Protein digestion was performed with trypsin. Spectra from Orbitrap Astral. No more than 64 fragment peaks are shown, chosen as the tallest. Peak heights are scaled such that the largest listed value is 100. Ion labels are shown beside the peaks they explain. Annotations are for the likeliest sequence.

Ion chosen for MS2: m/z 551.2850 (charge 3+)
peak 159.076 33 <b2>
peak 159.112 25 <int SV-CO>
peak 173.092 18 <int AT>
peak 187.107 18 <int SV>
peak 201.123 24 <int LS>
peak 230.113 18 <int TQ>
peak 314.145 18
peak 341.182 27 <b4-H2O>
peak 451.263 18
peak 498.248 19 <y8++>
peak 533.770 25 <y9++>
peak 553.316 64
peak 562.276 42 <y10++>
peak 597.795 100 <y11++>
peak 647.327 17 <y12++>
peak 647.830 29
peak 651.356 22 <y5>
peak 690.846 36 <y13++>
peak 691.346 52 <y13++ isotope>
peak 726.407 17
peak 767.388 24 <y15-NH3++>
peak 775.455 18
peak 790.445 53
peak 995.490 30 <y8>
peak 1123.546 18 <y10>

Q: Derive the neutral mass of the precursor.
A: Computed: 1650.833 Da. Method: (m/z − 1.00728) × 3.

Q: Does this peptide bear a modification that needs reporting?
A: No, none to report.

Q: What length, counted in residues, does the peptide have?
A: 16 residues long.

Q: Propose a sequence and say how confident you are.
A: TGLSVAGATQDSNKFR (secure, 99%)

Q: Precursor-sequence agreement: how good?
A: Taking 551.2848 as the calculated m/z, the error equals +0.4 ppm.

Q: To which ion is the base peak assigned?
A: Ion: y11++. m/z: 597.795. Corresponds to the last 11 residues (AGATQDSNKFR), charge 2+.

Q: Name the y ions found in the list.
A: y5, y8, y9, y10, y11, y12 and y13.